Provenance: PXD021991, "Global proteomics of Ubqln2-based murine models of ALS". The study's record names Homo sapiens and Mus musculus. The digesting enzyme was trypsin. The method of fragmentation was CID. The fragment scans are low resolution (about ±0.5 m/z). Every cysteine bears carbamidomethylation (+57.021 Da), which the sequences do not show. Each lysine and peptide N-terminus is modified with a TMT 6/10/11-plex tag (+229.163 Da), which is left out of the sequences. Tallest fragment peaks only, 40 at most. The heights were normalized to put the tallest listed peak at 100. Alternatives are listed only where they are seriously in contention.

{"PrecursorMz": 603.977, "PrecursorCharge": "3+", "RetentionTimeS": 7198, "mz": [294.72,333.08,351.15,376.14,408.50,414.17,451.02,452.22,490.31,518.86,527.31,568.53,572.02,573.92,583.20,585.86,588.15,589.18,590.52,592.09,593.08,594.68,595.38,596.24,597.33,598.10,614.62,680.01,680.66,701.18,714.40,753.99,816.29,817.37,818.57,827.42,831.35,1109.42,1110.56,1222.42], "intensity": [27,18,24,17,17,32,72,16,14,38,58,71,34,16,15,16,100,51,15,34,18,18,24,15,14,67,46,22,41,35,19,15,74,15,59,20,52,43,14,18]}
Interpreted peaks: 451.02 = y3 +FER; 588.15 = y4 +H; 294.72 = y4^2+; 701.18 = y5 +L; 351.15 = y5^2+; 816.29 = y6 +D; 408.50 = y6^2+; 490.31 = y7^2+ +Y; 518.86 = y8^2+ +G; 414.17 = b2 +AI; 527.31 = b3 +L; 831.35 = b6 +SCG; 1109.42 = b8 +YD; 1222.42 = b9 +L; 680.66 = b10^2+ +H; 753.99 = b11^2+ +F; 818.57 = b12^2+ +E; 598.10 = precursor-H2O^3+; 452.22 = y3 M+1; 589.18 = y4 M+1; 817.37 = y6 M+1; 1110.56 = b8 M+1
Peptide candidates:
1. AILSCGYDLHFER | 99%
Formula: C78[13C]4H125N20[15N]O23S
Calculated mass: 1808.9082 Da
Cleavages seen: 10 of 12
Observed mass: 1808.909 Da
Order taken from the database: A1-I2, S4-C5